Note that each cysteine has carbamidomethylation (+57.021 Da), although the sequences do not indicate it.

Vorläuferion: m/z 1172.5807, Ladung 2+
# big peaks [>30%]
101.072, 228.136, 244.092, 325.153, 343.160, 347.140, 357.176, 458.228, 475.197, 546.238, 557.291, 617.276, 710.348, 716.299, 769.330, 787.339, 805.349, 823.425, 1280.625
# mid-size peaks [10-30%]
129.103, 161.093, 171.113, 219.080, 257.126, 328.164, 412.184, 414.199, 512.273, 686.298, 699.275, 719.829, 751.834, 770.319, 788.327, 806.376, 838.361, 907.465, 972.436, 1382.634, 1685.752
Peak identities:
ion	m/z
y2 +AA	161.093
b2 +M(+15.99)A	219.080
b3 +Q	347.140
b4 +Q	475.197
b5 +A	546.238
b6 +A	617.276
b8 +ST	805.349
b7-H2O	686.298
b8-H2O	787.339
b8-NH3	788.327
b14-H2O	1382.634
int(NEV-H2O)	325.153
int(AQQ)	328.164
int(NEV)	343.160
int(DQL)	357.176
int(PADQ)	412.184
int(NEVA)	414.199
int(TLNE)	458.228
immonium Q	101.072
Interpretation: M(+15.99)AQQAASTPADQLANLTLNEVAA (prob. 0.90)
Modifications: oxidation on M1
Calculated monoisotopic mass: 2343.1376 Da
Share of listed intensity explained: 56%
Cleavages seen: 7 of 22
Precursor neutral mass: 2343.147 Da
Order not shown by the fragments: M1-A2, S7-T8, P9-V21

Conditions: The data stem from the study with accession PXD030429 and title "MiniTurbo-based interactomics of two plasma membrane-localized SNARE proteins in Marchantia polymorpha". Origin (species): Marchantia polymorpha. Proteins were digested with trypsin. Instrument = Q Exactive; fragmentation = HCD.